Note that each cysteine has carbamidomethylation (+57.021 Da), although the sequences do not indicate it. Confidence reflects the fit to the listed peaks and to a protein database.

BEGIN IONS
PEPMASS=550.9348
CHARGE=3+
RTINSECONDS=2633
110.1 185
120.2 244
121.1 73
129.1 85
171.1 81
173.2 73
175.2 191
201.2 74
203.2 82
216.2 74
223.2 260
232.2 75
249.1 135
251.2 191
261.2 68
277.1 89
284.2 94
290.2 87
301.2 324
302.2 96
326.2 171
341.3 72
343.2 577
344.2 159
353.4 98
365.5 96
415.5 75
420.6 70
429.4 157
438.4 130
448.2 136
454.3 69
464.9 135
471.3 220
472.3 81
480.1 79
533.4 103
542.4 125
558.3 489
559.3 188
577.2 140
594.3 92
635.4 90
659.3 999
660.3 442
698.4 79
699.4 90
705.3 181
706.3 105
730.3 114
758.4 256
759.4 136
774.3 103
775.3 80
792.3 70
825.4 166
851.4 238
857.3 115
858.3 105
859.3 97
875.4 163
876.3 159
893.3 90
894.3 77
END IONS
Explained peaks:
| m/z | ion |
|---|---|
| 175.2 | y1 |
| 343.2 | y3 |
| 471.3 | y4 |
| 558.3 | y5 |
| 659.3 | y6 |
| 758.4 | y7 |
| 301.2 | b2 |
| 448.2 | b3 |
| 577.2 | b4 |
| 705.3 | b5 |
| 353.4 | b5²⁺ |
| 792.3 | b6 |
| 893.3 | b7 |
| 326.2 | y3-NH3 |
| 454.3 | y4-NH3 |
| 875.4 | b7-H2O |
| 110.1 | imm. H |
| 120.2 | imm. F |
| 472.3 | y4 isotope |
| 660.3 | y6 isotope |
| 706.3 | b5 isotope |
| 759.4 | y7 isotope |
Assignment: YHFEQSTVTSQPAR
Confidence in the match: firm, 99%
Modifications: none
Precursor mass error: +1.7 ppm
Explained intensity: 54%
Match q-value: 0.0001
Neutral mass: 1649.783 Da
Order taken from the database: Y1-H2, P12-A13

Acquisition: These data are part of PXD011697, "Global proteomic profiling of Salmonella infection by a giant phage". The biological source of the sample is Salmonella phage SPN3US. Cells pelleted, boiled in SDS buffer, separated on 12% SDS-PAGE, each lane cut into six slices, reduced (TCEP), alkylated (iodoacetamide), trypsin digested in gel; HPLC-ESI-MS/MS on Orbitrap Fusion Lumos. Experimental condition: material: cells; medium: M9CA medium with glucose. The proteins had been digested by trypsin. Mass spectrometer: Orbitrap Fusion Lumos. The fragment scans are low resolution (about ±0.5 m/z).